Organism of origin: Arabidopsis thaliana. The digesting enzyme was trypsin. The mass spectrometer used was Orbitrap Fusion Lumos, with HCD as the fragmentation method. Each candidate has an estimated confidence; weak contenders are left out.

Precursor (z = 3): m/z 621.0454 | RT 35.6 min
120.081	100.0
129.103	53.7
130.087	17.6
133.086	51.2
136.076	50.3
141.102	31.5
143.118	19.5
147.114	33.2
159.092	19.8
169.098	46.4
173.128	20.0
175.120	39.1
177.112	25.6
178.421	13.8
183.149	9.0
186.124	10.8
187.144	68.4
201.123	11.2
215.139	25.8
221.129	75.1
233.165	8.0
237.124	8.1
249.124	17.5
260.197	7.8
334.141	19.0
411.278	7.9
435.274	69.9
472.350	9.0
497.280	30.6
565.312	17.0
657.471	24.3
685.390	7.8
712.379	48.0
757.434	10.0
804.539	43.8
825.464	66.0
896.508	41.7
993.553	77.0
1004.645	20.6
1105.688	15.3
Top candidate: TLDKNLATSLFK[Carbamidomethyl]VLLK [0.90]
Modifications: carbamidomethylation on K12
Monoisotopic mass: 1860.1084 Da
Backbone bonds with an ion: 10 of 15
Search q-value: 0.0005
Neutral mass: 1860.114 Da
Order taken from the database: T1-L2, D3-L6, S9-L10
Labelled peaks:
147.11 → y1 +K
260.20 → y2 +L
187.14 → y3 2+ +L
472.35 → y4 +V
657.47 → y5 +K[Carbamidomethyl]
804.54 → y6 +F
1004.65 → y8 +SL
1105.69 → y9 +T
215.14 → b2 +TL
685.39 → b6
129.10 → y1-H2O
130.09 → y1-NH3
120.08 → imm(F)